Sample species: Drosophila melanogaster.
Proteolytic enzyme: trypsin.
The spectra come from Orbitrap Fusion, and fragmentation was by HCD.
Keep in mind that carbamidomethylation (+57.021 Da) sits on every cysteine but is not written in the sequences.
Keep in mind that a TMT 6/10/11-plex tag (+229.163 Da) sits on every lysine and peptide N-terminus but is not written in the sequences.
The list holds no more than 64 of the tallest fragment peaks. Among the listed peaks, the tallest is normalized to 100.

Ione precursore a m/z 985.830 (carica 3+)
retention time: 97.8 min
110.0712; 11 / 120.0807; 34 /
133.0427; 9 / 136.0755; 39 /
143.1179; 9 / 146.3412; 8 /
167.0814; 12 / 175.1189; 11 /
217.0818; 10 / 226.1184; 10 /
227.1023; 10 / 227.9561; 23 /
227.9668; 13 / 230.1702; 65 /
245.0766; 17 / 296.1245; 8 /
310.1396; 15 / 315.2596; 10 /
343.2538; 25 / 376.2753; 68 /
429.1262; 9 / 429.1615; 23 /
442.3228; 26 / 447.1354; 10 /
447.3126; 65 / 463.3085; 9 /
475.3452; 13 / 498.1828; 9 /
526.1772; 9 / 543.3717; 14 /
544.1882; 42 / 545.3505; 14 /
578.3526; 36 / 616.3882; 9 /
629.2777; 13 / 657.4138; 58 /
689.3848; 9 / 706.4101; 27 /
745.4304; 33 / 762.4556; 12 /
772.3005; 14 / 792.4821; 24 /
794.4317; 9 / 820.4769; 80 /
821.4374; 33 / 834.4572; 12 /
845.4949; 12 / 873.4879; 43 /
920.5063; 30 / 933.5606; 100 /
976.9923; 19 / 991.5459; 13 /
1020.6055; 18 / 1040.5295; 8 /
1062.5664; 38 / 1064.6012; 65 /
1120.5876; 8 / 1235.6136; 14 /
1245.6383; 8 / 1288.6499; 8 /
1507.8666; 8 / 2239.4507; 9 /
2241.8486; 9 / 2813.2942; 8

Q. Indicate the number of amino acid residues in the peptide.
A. It contains 22 residues.

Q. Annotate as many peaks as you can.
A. 376.2753 -> y1 +K | 447.3126 -> y2 +A | 578.3526 -> y3 +M | 706.4101 -> y4 +Q | 821.4374 -> y5 +D | 920.5063 -> y6 +V | 991.5459 -> y7 +A | 1120.5876 -> y8 +E | 1235.6136 -> y9 +D | 343.2538 -> b1 +L | 442.3228 -> b2 +V | 543.3717 -> b3 +T | 657.4138 -> b4 +N | 820.4769 -> b5 +Y | 933.5606 -> b6 +L | 1064.6012 -> b7 +M | 689.3848 -> y4-NH3 | 315.2596 -> a1 | 792.4821 -> a5 | 217.0818 -> int. SE | 245.0766 -> int. ED | 429.1615 -> int. PSED | 447.1354 -> int. SEDD | 544.1882 -> int. PSEDD | 136.0755 -> imm(Y) | 230.1702 -> cleaved tag

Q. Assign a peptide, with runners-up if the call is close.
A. LVTNYLMPSEDDIDEAVDQMAK [high, 99%]

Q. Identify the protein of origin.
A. Bifunctional lysine-specific demethylase and histidyl-hydroxylase NO66 (NO66, Q7K4H4), residues 495 to 516.

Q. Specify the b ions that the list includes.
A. b1, b2, b3, b4, b5, b6 and b7.

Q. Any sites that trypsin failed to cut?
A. Zero.

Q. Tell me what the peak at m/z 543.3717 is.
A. The signal at m/z 543.3717 corresponds to b3, namely the first 3 residues (LVT), charge 1+.